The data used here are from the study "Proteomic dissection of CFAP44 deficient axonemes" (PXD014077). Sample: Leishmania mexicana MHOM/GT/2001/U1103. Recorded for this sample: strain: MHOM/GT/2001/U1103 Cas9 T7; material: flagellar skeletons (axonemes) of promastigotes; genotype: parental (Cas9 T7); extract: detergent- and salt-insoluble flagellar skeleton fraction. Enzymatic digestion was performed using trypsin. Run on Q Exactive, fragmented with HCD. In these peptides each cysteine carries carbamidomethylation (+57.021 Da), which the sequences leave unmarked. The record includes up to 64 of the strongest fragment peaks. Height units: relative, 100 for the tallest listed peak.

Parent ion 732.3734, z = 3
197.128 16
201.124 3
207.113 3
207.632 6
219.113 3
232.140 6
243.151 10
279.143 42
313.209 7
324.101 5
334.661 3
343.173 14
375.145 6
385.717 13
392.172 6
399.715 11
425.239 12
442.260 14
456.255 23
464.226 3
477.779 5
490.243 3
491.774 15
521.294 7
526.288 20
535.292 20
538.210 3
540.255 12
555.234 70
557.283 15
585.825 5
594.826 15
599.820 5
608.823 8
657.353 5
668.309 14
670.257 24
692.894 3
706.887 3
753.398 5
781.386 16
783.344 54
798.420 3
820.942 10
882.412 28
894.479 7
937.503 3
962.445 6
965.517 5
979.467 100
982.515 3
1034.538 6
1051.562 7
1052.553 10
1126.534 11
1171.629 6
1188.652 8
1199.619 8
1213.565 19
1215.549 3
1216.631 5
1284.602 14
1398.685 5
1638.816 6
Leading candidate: RREDQLLASFPVLDYCGR 99%
Mods: only the fixed ones | Elemental formula: C95H151N29O29S | Error: +1.4 ppm | Protein: Uncharacterized protein (LMXM_29_3680, E9B1E2) | Location: 44-61 | Order not fixed by the main ion series: E3-D4, G17-R18
What each peak is:
* 197.128 = internal PV
* 232.140 = y2
* 279.143 = b4²⁺
* 313.209 = b2
* 324.101 = internal YC
* 334.661 = b5-NH3²⁺
* 343.173 = b5²⁺
* 375.145 = y3-NH3
* 392.172 = y3
* 399.715 = b6²⁺
* 425.239 = internal PVLD
* 456.255 = b7²⁺
* 491.774 = b8²⁺
* 526.288 = b9-H2O²⁺
* 535.292 = b9²⁺
* 538.210 = y4-NH3
* 540.255 = b4-NH3
* 555.234 = y4
* 557.283 = b4
* 599.820 = b10-H2O²⁺
* 608.823 = b10²⁺
* 657.353 = b11²⁺
* 668.309 = b5-NH3
* 670.257 = y5
* 706.887 = b12²⁺
* 783.344 = y6
* 798.420 = b6
* 820.942 = b14²⁺
* 882.412 = y7
* 894.479 = b7-NH3
* 962.445 = y8-NH3
* 965.517 = b8-NH3
* 979.467 = y8
* 1051.562 = b9-H2O
* 1052.553 = b9-NH3
* 1126.534 = y9
* 1188.652 = a10
* 1199.619 = b10-NH3
* 1213.565 = y10
* 1216.631 = b10
* 1284.602 = y11
* 1638.816 = y14